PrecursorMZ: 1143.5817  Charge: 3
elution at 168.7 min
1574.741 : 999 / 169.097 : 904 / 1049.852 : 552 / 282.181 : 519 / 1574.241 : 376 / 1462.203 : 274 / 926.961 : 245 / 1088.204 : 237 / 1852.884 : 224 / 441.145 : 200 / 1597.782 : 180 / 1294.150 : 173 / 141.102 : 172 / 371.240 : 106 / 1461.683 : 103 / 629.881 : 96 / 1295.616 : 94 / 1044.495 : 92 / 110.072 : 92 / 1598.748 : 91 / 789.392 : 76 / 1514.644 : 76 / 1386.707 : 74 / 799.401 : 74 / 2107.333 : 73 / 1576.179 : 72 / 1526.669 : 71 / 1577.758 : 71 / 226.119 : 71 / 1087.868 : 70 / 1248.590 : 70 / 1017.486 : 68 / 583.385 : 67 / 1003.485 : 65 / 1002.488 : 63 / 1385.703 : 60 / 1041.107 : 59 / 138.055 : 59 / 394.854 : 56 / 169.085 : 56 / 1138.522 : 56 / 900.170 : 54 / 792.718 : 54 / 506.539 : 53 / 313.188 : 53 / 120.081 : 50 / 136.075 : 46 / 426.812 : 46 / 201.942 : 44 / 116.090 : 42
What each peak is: immonium H at 110.072, immonium Y at 136.075, a2 at 141.102, b2 at 169.097, internal PQ at 226.119, b3 at 282.181, y3 at 371.240, y5 at 583.385, y16^2 at 799.401, y19^2 at 926.961, y9 at 1002.488, y9+i at 1003.485, y25^2 at 1294.150, y14 at 1385.703, y14+i at 1386.707, y28^2 at 1461.683, y30^2 at 1574.241, y30^2+i at 1574.741, y16 at 1597.782, y19 at 1852.884
Candidate: PALPQGYDGWQILHPSAPN(+0.98)GGGVLGSC(+57.02)DLVPVR
P(correct): 0.90
Precursor error: +7.3 ppm
Bond coverage: 10 of 32
Precursor neutral mass: 3427.723 Da
Order taken from the database: P1-A2, P4-Q5, G6-D8, G9-H14, P15-A17, P18-N19, G20-L24, G25-D28, L29-V30, P31-R33

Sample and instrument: Species sampled: Homo sapiens. The sample: material: formalin-fixed paraffin-embedded tumor tissue; clinical group: diffuse large B-cell lymphoma; mixed: patient tumor and super-SILAC cell line standard; extract: tryptic peptides, strong anion exchange fractionation. Protease for the digest: trypsin. Fragmentation was carried out by HCD.